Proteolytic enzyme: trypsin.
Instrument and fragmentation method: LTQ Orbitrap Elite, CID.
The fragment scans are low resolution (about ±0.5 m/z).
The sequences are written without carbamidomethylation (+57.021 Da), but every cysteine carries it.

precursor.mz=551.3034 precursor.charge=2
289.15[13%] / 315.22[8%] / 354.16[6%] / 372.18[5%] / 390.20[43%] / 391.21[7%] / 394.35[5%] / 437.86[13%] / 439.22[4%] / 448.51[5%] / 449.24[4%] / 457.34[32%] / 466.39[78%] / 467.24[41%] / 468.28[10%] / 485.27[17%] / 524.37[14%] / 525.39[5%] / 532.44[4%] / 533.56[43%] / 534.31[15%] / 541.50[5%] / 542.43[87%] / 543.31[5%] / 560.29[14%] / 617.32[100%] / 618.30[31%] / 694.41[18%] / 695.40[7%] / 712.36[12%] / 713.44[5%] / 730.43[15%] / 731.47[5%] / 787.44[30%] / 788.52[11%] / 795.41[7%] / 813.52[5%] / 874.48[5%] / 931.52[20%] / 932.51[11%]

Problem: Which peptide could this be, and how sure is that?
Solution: GIGSGLGK[Acetyl]TGGR (0.99)

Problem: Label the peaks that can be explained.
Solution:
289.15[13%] y3 / 315.22[8%] b4 / 354.16[6%] b5-H2O / 372.18[5%] n/a / 390.20[43%] y4 / 391.21[7%] y4 isotope / 394.35[5%] y8^2 / 437.86[13%] y9^2 / 439.22[4%] n/a / 448.51[5%] n/a / 449.24[4%] n/a / 457.34[32%] n/a / 466.39[78%] y10^2 / 467.24[41%] n/a / 468.28[10%] n/a / 485.27[17%] b6 / 524.37[14%] b7-H2O / 525.39[5%] b7-H2O isotope / 532.44[4%] n/a / 533.56[43%] n/a / 534.31[15%] n/a / 541.50[5%] n/a / 542.43[87%] parent-H2O^2 / 543.31[5%] n/a / 560.29[14%] y5 / 617.32[100%] y6 / 618.30[31%] y6 isotope / 694.41[18%] b8-H2O / 695.40[7%] n/a / 712.36[12%] b8 / 713.44[5%] n/a / 730.43[15%] y7 / 731.47[5%] y7 isotope / 787.44[30%] y8 / 788.52[11%] y8 isotope / 795.41[7%] b9-H2O / 813.52[5%] b9 / 874.48[5%] y9 / 931.52[20%] y10 / 932.51[11%] y10 isotope

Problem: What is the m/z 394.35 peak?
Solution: The ion observed at m/z 394.35 is y8^2. It represents the last 8 residues (GLGKTGGR), charge 2+.

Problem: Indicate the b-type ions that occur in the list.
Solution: b4, b6, b8 and b9.

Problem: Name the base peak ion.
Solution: m/z: 617.32 | Ion: y6 | Description: the last 6 residues (GKTGGR), charge 1+

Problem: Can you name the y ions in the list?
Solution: y3, y4, y5, y6, y7, y8, y9 and y10.